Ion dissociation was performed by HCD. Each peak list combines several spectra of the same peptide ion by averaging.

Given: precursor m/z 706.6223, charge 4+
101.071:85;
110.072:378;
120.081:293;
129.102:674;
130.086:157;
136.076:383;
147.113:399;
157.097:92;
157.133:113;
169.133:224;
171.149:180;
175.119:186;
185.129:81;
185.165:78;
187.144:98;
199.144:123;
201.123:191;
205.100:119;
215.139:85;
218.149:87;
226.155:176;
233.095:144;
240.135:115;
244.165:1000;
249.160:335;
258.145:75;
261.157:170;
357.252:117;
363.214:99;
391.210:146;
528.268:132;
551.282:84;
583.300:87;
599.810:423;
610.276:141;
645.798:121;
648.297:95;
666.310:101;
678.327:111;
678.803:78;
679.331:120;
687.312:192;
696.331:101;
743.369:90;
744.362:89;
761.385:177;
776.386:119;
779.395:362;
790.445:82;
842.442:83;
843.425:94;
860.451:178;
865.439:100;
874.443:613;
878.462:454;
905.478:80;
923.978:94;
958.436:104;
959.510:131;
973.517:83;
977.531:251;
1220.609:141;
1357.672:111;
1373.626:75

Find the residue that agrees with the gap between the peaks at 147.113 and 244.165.
The distance between the peaks is 97.052, which fits the residue mass of proline (P), 97.053.

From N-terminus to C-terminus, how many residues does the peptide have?
Peptide length = 26 residues.

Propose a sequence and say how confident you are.
EKGYTSLVVVPVGHHSVEDFNATLPK - near certain

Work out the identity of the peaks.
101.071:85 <n/a>;
110.072:378 <imm H>;
120.081:293 <imm F>;
129.102:674 <y1-H2O+>;
130.086:157 <y1-NH3+>;
136.076:383 <imm Y>;
147.113:399 <y1+>;
157.097:92 <int(VG)>;
157.133:113 <n/a>;
169.133:224 <n/a>;
171.149:180 <int(VV-CO)>;
175.119:186 <n/a>;
185.129:81 <n/a>;
185.165:78 <n/a>;
187.144:98 <int(TL-CO)>;
199.144:123 <int(VV)>;
201.123:191 <int(SL)>;
205.100:119 <n/a>;
215.139:85 <int(TL)>;
218.149:87 <n/a>;
226.155:176 <y2-H2O+>;
233.095:144 <n/a>;
240.135:115 <b2-H2O+>;
244.165:1000 <y2+>;
249.160:335 <n/a>;
258.145:75 <b2+>;
261.157:170 <n/a>;
357.252:117 <y3+>;
363.214:99 <n/a>;
391.210:146 <int(PVGH)>;
528.268:132 <int(PVGHH)>;
551.282:84 <n/a>;
583.300:87 <y16+++>;
599.810:423 <n/a>;
610.276:141 <n/a>;
645.798:121 <n/a>;
648.297:95 <b6-H2O+>;
666.310:101 <b6+>;
678.327:111 <n/a>;
678.803:78 <n/a>;
679.331:120 <n/a>;
687.312:192 <n/a>;
696.331:101 <n/a>;
743.369:90 <n/a>;
744.362:89 <n/a>;
761.385:177 <b7-H2O+>;
776.386:119 <y14++>;
779.395:362 <b7+>;
790.445:82 <y7+>;
842.442:83 <n/a>;
843.425:94 <n/a>;
860.451:178 <b8-H2O+>;
865.439:100 <y16-H2O++>;
874.443:613 <y16++>;
878.462:454 <b8+>;
905.478:80 <y8+>;
923.978:94 <y17++>;
958.436:104 <n/a>;
959.510:131 <b9-H2O+>;
973.517:83 <y18++>;
977.531:251 <b9+>;
1220.609:141 <y11+>;
1357.672:111 <y12+>;
1373.626:75 <n/a>

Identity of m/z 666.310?
At m/z 666.310 the ion is b6+, which denotes the first 6 residues (EKGYTS), charge 1+.